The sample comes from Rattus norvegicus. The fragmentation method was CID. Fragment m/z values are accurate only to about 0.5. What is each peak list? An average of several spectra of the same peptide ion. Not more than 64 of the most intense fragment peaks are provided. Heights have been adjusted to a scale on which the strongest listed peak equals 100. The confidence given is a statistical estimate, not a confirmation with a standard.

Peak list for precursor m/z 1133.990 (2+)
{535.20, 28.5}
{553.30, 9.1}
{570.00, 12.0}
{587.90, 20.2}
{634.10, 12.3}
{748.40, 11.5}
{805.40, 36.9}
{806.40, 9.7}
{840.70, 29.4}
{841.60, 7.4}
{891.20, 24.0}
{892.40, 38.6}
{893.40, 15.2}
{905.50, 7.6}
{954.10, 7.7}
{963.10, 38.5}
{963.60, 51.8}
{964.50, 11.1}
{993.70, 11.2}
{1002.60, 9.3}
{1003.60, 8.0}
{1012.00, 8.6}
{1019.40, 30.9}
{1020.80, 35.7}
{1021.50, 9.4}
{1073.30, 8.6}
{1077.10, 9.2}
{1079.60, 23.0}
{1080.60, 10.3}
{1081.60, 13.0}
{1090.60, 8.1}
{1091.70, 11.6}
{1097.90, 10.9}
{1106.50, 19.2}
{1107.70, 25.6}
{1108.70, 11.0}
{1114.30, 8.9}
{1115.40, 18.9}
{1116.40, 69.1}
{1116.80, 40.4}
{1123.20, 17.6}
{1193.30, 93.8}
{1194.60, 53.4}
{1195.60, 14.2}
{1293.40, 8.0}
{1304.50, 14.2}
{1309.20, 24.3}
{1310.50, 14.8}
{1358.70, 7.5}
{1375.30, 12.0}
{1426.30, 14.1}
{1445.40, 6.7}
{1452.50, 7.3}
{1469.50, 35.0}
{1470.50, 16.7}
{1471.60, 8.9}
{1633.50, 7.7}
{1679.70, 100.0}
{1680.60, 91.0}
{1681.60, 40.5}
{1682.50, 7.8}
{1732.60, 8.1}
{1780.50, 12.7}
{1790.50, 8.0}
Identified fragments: y4 535.20 | y5 +V 634.10 | y6 +N 748.40 | y7 +G 805.40 | y8 +S 892.40 | y9 +A 963.60 | y10 +C[Carbamidomethyl] 1123.20 | y11 +A 1194.60 | y13 +C[Carbamidomethyl]D 1469.50 | y15 +PL 1679.70 | y15^2 840.70 | y16 +T 1780.50 | y16^2 891.20 | y18^2 +GS 963.10 | y19^2 +D 1020.80 | y20^2 +I 1077.10 | b10 1073.30 | b12 +AC[Carbamidomethyl] 1304.50 | b13 +A 1375.30 | b16 +SGN 1633.50 | b17 +V 1732.60 | y10-17 1106.50 | y10-18^2 553.30 | y13-17 1452.50 | y18-18^2 954.10 | b13-17 1358.70 | b14-17 1445.40 | y7 13C 806.40 | y8 13C 893.40 | y9 13C 964.50 | y11 13C 1195.60 | y13 13C 1470.50 | y15 13C 1680.60
Sequence: NIDGSTPLC[Carbamidomethyl]DAC[Carbamidomethyl]ASGNVEC[Carbamidomethyl]VK (99%)
Modifications: carbamidomethylation on C9, carbamidomethylation on C12 and carbamidomethylation on C19
Chemical formula: C89H147N27O36S3
Intensity explained: 57%
Backbone bonds with an ion: 14 of 20